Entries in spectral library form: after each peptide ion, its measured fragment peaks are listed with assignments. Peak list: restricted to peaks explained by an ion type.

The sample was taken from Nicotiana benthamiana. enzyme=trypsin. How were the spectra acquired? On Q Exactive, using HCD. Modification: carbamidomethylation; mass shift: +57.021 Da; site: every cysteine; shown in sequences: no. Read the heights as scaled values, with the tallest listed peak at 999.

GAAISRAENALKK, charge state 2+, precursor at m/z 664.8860
200.1028 61 b3
242.1859 49 int. LK
257.1968 71 y2-H2O
275.2077 242 y2
388.2921 30 y3
435.7259 30 b9++
462.7294 31 b10-NH3++
471.2444 56 b10++
573.3712 38 y5
592.3434 31 y11-NH3++
655.8850 102 prec-H2O++
728.4015 32 a8
756.3963 72 b8
870.4487 104 b9
913.4850 84 a10
941.4785 384 b10
999.5622 48 y9-NH3
1016.5785 32 y9
1026.5690 295 a11
1037.5414 28 b11-NH3
1054.5641 999 b11
1182.6592 197 b12
P(correct): 0.99

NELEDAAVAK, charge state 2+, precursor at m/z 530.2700
200.1391 66 y2-H2O
216.0974 842 a2
218.1497 426 y2
226.0816 399 b2-H2O
242.1494 74 int. AAV
244.0922 823 b2
258.1072 139 int. DAA
316.1139 69 int. EDA
317.2173 265 y3
340.1503 86 b3-NH3
357.1762 304 b3
387.1505 183 int. EDAA
388.2546 161 y4
429.1998 68 int. LEDA
459.2917 294 y5
486.2212 144 b4
574.3189 458 y6
685.3496 242 y7-H2O
703.3600 980 y7
816.4446 999 y8
P(correct): 0.99

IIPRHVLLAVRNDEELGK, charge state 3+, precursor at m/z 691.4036
186.1228 119 y2-H2O
187.1074 53 y2-NH3
199.1799 225 a2
204.1336 531 y2
227.1746 72 b2
317.2168 223 y3
358.7318 47 b6++
415.2740 47 b7++
446.2611 52 y4
575.3031 81 y5
616.0122 107 y16+++
634.9180 46 b11++
685.3966 74 prec-H2O+++
685.7314 114 prec-NH3+++
749.4518 321 b13++
804.3659 42 y7
813.9708 195 b14++
878.4958 999 b15++
915.0043 171 y16-NH3++
923.5183 177 y16++
935.0356 460 b16++
963.5472 515 b17++
P(correct): 0.99

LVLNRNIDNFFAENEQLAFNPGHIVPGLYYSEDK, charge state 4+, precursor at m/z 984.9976
185.1643 212 a2
213.1586 151 b2
478.2099 117 y4
504.2910 122 int. PGHIV
526.7932 119 b9++
600.3291 205 b10++
787.8893 165 y14++
823.5237 114 b7
895.4525 113 b15++
918.4485 126 y16++
938.5444 417 b8
953.9678 261 y17++
1010.5071 200 y18++
1052.5852 294 b9
1066.0204 107 y19-NH3++
1071.4929 999 y9
1074.5299 172 y19++
1170.5610 296 y10
1196.0801 118 y21++
1196.5822 193 y21++ isotope
1199.6473 526 b10
1260.6182 127 y22++
1283.6552 127 y11
1296.1273 151 y23++
1346.7096 268 b11
1417.7516 180 b12
1546.8036 134 b13
1574.7822 238 y14
P(correct): 0.99

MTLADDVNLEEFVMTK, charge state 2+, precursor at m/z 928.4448
205.0997 437 a2
215.0845 949 b2-H2O
233.0950 513 b2
248.1596 235 y2
328.1675 999 b3-H2O
346.1777 353 b3
379.2007 528 y3
625.3322 350 y5
754.3815 320 y6
883.4241 526 y7
996.5162 448 y8
1110.5487 904 y9
1209.6174 411 y10
1324.6477 359 y11
1439.6677 813 y12
1510.7007 844 y13
1623.7897 207 y14
P(correct): 0.99